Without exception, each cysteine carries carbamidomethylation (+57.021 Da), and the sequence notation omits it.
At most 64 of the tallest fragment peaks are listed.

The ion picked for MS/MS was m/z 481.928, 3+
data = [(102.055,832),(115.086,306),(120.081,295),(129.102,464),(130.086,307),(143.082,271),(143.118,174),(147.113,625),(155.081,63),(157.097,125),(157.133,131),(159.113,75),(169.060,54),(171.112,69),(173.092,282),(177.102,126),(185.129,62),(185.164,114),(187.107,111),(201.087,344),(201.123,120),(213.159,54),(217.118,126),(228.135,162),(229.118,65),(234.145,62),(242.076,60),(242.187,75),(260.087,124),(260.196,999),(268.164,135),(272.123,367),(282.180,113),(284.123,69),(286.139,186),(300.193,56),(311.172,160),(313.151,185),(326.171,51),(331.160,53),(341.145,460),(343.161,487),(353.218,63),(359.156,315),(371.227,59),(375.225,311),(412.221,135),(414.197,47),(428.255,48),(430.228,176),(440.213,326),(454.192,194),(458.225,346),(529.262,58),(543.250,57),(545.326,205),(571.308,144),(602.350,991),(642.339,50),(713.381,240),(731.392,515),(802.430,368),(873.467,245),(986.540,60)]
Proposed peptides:
* VGDSVIAAEGGLDIK (high, 99%)
Mods: none; Molecular formula: C62H106N16O23; Monoisotopic mass: 1442.7617 Da; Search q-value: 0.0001; Protein match: Large ribosomal subunit protein uL2 (rplB, P56030); Organism: Helicobacter pylori; Precursor neutral mass: 1442.762 Da; Residues whose order the peaks leave open: V1-G2, G11-L12
Marked peaks: Imm-E = 102.06 | int AA-CO = 115.09 | a2 = 129.10 | y1-NH3 = 130.09 | int AA = 143.08 | int GL-CO = 143.12 | y1 = 147.11 | b2 = 157.10 | int IA-CO = 157.13 | int SV-CO = 159.11 | int GL = 171.11 | int AE-CO = 173.09 | int IA = 185.13 | int VI-CO = 185.16 | int SV = 187.11 | int AE = 201.09 | int LD-CO = 201.12 | int VI = 213.16 | int GGL = 228.14 | int LD = 229.12 | int GDS-H2O = 242.08 | y2-H2O = 242.19 | int GDS = 260.09 | y2 = 260.20 | b3 = 272.12 | int SVI-H2O = 282.18 | int GLD = 286.14 | int SVI = 300.19 | a4 = 331.16 | b4-H2O = 341.15 | int GGLD = 343.16 | b4 = 359.16 | int SVIA = 371.23 | y3 = 375.23 | a5 = 430.23 | b5-H2O = 440.21 | b5 = 458.23 | y5 = 545.33 | b6 = 571.31 | y6 = 602.35 | b7 = 642.34 | b8 = 713.38 | y7 = 731.39 | y8 = 802.43 | y9 = 873.47 | y10 = 986.54

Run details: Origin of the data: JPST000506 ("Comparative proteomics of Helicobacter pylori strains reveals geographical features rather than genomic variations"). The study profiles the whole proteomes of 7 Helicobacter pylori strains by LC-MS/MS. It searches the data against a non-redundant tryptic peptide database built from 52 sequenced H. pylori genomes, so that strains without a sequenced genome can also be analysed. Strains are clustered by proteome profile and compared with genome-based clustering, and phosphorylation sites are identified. Sample conditions: organism: Helicobacter pylori. Digest: trypsin.